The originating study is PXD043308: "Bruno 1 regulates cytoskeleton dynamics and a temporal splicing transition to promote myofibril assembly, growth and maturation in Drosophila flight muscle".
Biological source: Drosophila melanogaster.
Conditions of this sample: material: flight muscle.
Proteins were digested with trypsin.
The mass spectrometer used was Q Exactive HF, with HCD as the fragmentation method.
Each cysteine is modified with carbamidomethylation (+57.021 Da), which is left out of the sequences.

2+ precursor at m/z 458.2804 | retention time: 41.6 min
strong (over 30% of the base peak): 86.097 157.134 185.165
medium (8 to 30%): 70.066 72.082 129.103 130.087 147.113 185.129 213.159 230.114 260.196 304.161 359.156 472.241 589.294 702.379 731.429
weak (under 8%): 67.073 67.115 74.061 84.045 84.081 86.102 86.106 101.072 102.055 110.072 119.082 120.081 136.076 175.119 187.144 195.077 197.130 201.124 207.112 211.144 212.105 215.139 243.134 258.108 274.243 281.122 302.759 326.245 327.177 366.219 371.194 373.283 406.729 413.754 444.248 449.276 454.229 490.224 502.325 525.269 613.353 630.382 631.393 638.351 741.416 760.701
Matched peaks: 74.061 T immonium, 84.045 E-H2O immonium, 84.081 K-NH3 immonium, 86.097 L/I immonium, 101.072 Q immonium, 102.055 E immonium, 129.103 y1-H2O, 130.087 y1-NH3, 147.113 y1, 157.134 a2, 185.129 b2, 187.144 internal LT-CO, 197.130 internal LT-H2O, 212.105 internal TQ-H2O, 215.139 internal LT, 230.114 internal TQ, 243.134 internal EI, 258.108 internal QE, 260.196 y2, 359.156 internal TQE, 366.219 y6^2, 371.194 internal QEI, 373.283 y3, 413.754 y7-H2O^2, 449.276 parent-H2O^2, 472.241 internal LTQE, 502.325 y4, 525.269 b5-H2O, 613.353 y5-NH3, 630.382 y5, 638.351 b6-H2O, 731.429 y6
Call: ALTQEIIK (99%)
Modifications: none; Chemical formula: C41H74N10O13; Error: +2.8 ppm; Explained intensity: 67%; Organism: Drosophila melanogaster; Neutral mass: 914.546 Da